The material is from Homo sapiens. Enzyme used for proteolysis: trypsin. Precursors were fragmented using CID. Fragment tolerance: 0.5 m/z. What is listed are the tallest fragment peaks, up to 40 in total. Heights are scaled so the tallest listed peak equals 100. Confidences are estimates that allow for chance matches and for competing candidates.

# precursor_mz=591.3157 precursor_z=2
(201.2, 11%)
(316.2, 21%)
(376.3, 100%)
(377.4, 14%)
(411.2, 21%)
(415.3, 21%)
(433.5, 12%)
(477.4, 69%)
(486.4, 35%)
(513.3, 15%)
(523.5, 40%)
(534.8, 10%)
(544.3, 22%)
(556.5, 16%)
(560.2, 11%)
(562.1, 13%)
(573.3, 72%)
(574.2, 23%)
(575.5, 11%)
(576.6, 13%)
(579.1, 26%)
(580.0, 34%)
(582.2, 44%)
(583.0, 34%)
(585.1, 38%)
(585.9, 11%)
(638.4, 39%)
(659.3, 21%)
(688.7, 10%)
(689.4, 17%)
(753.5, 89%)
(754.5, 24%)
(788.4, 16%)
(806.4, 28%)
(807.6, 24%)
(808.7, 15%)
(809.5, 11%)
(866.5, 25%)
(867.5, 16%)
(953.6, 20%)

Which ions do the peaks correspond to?
  376.3 y1
  753.5 y4
  477.4 y6 2+
  582.2 precursor-H2O 2+
  523.5 y2
  638.4 y3
  806.4 b7
  866.5 y5
  754.5 y4 isotope
  544.3 b5
  411.2 b4-H2O
  316.2 b3
  659.3 b6
  953.6 y6
  788.4 b7-H2O
  867.5 y5 isotope
  201.2 a2

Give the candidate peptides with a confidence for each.
DLSLDDFK(tmt) (prob. 0.99)

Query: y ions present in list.
y1, y2, y3, y4, y5 and y6.

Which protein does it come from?
Thioredoxin-dependent peroxide reductase, mitochondrial (PRDX3, P30048), residues 84 to 91.

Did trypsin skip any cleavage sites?
None.